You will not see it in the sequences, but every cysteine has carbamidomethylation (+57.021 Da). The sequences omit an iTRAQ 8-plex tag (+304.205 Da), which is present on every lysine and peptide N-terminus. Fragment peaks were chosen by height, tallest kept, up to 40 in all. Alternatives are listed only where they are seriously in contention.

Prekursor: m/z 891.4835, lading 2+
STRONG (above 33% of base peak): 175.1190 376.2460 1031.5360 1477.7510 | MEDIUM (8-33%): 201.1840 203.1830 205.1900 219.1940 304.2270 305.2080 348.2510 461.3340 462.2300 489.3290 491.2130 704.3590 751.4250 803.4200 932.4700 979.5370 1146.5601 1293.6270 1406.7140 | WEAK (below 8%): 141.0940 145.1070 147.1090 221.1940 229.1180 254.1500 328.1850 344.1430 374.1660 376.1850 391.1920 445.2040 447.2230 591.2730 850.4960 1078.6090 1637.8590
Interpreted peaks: 175.1190 y1 +R; 391.1920 y3 +SE; 462.2300 y4 +A; 591.2730 y5 +E; 704.3590 y6 +L; 803.4200 y7 +V; 932.4700 y8 +E; 1031.5360 y9 +V; 1146.5601 y10 +D; 1293.6270 y11 +F; 1406.7140 y12 +I; 376.2460 b1 +A; 489.3290 b2 +I; 751.4250 b4 +FD; 850.4960 b5 +V; 979.5370 b6 +E; 1078.6090 b7 +V; 374.1660 y3-NH3; 445.2040 y4-NH3; 348.2510 a1; 461.3340 a2; 229.1180 internal VE; 328.1850 internal VEV; 344.1430 internal DVE; 376.1850 internal IFD; 491.2130 internal FDVE
Top hit: AIFDVEVLEASER (secure)
PTMs: only the fixed ones; Elemental formula: C72[13C]7H128N19[15N]O26; Share of listed intensity explained: 74%; Measured neutral mass: 1780.952 Da; Residues the ladder does not order: S11-E12

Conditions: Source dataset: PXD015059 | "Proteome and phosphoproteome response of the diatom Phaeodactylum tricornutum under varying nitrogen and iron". Source organism: Phaeodactylum tricornutum. Sample details: material: cells. Digestion: trypsin. Spectrometer: LTQ Orbitrap Velos.